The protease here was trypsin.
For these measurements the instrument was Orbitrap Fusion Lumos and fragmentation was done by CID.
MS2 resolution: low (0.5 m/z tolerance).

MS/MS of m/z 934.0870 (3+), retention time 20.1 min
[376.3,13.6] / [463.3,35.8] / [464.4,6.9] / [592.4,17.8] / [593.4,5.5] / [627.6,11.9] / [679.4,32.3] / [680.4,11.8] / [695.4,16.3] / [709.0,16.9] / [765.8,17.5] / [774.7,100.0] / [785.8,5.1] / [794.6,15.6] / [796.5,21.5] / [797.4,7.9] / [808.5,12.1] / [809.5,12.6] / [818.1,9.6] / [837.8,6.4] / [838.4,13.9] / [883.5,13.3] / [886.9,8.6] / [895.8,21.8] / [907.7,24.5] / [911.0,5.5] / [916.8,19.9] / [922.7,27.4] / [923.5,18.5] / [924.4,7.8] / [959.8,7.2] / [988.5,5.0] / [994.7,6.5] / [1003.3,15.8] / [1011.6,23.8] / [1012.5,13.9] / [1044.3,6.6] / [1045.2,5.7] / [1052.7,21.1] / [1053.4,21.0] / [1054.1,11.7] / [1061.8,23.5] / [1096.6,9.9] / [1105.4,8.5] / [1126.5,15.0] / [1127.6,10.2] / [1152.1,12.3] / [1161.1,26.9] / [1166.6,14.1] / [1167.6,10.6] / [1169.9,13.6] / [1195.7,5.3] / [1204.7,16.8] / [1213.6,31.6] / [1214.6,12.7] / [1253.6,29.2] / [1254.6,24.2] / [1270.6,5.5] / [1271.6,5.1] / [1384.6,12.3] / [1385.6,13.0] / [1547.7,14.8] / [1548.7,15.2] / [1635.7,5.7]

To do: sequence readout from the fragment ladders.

The neutral mass of the precursor (m/z 934.0870, 3+) is 2799.239 Da.

Reading the y ions from the C-terminus, with water plus a proton (19.018) as the start:
y1 376.3: +357.3 = K(+229.16)
y2 463.3: +87.0 = S
y3 592.4: +129.1 = E
y4 679.4: +87.0 = S
y5 808.5: +129.1 = E
y6 923.5: +115.0 = D
y8 1166.6: +243.1 = possibly D + Q, or E + N, or G + W, or R + S
y9 1253.6: +87.0 = S
Between the last y ion and the whole peptide (MH+): 1546.6 = a stretch of undetermined residues

b ions in order from the N-terminus, measured from a proton (1.007):
b? 695.4: +694.4 = a stretch of undetermined residues
b? 796.5: +101.1 = T
b? 883.5: +87.0 = S
b? 1011.6: +128.1 = Q
b? 1126.5: +114.9 = D
b? 1213.6: +87.1 = S
b? 1270.6: +57.0 = G
b? 1384.6: +114.0 = N
b? 1547.7: +163.1 = Y

Result: {694.4}TSQDSGNYS{243.1}DESESK(tmt), incomplete where a mass is shown.

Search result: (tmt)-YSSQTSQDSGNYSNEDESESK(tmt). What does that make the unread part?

694.4 = (tmt)-YSSQ (calculated 694.349)
243.1 = NE (calculated 243.086)
Total: 2799.236 Da calculated, 2799.239 Da from the precursor.

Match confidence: very strong, 99%
Assigned peaks: 376.3 -> y1, 463.3 -> y2, 592.4 -> y3, 679.4 -> y4, 808.5 -> y5, 923.5 -> y6, 1166.6 -> y8, 1253.6 -> y9, 709.0 -> y10²⁺, 794.6 -> y12²⁺, 837.8 -> y13²⁺, 895.8 -> y14²⁺, 959.8 -> y15²⁺, 1003.3 -> y16²⁺, 1053.4 -> y17²⁺, 1161.1 -> y19²⁺, 1204.7 -> y20²⁺, 695.4 -> b4, 796.5 -> b5, 883.5 -> b6, 1011.6 -> b7, 1126.5 -> b8, 1213.6 -> b9, 1270.6 -> b10, 1384.6 -> b11, 1547.7 -> b12, 774.7 -> b12²⁺, 818.1 -> b13²⁺, 1061.8 -> b17²⁺, 1105.4 -> b18²⁺, 1169.9 -> b19²⁺, 1152.1 -> y19-H2O²⁺, 1052.7 -> b17-H2O²⁺ or y7, 464.4 -> y2 iso1, 593.4 -> y3 iso1, 680.4 -> y4 iso1, 797.4 -> b5 iso1, 924.4 -> y6 iso1, 1012.5 -> b7 iso1, 1127.6 -> b8 iso1, 1167.6 -> y8 iso1, 1214.6 -> b9 iso1, 1254.6 -> y9 iso1, 1271.6 -> b10 iso1, 1385.6 -> b11 iso1, 1548.7 -> b12 iso1